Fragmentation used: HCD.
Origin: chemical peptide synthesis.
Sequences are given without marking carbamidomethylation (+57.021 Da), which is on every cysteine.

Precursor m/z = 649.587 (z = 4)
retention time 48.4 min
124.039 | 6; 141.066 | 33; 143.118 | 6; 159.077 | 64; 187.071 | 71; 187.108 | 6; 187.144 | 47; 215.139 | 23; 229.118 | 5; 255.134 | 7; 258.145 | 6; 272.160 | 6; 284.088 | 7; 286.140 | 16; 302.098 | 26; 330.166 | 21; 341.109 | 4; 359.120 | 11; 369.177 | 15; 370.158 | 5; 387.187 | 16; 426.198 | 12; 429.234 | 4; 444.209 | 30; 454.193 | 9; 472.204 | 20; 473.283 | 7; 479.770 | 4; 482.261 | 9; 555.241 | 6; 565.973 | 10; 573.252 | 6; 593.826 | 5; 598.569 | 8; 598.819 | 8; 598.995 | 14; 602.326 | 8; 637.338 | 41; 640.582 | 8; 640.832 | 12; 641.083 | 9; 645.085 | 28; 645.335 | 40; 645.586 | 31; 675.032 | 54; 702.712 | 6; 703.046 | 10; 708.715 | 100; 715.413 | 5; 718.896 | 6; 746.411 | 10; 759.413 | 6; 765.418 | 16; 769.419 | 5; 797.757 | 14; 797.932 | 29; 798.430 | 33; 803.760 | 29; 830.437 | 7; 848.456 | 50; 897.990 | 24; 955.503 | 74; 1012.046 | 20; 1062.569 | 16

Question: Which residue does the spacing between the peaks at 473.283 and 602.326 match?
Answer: The gap amounts to 129.043; the matching residue is glutamate (E) at residue mass 129.043.

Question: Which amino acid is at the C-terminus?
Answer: R = arginine.

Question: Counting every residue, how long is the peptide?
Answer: 24 residues.

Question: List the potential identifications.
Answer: GEDGLTLDVTGTHLVEKDIENLAR (very strong, 99%)

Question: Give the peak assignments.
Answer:
708.715: y19+++
955.503: y17++
187.071: b2
159.077: a2
675.032: y18+++
848.456: y15++
187.144: internal-LT-CO
637.338: y17+++
645.335: precursor-NH3++++
798.430: y14++ iso1
645.586: precursor-NH3++++ iso1
444.209: a5
803.760: y22+++
797.932: y14++
645.085: precursor-H2O++++
302.098: b3
897.990: y16++
215.139: internal-LT
330.166: internal-TLD
472.204: b5
1012.046: y18++
286.140: internal-DGL
1062.569: y19++
387.187: internal-DGLT
765.418: y21+++
598.995: y16+++
359.120: b4
746.411: y20+++
565.973: y15+++
454.193: b5-H2O
602.326: y5
473.283: y4
830.437: y7
284.088: b3-H2O
555.241: b6-H2O
272.160: internal-GLT
258.145: internal-EK
718.896: y12++
573.252: b6
715.413: y6
593.826: y10++
229.118: internal-LD
769.419: y13++
429.234: internal-TLDV
479.770: y8++
341.109: b4-H2O

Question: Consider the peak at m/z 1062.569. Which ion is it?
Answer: m/z 1062.569: y19++, the last 19 residues (TLDVTGTHLVEKDIENLAR), charge 2+.

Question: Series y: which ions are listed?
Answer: y4, y5, y6, y7, y8, y10, y12, y13, y14, y15, y16, y17, y18, y19, y20, y21 and y22.

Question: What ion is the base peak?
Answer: The ion observed at m/z 708.715 is y19+++. It represents the last 19 residues (TLDVTGTHLVEKDIENLAR), charge 3+.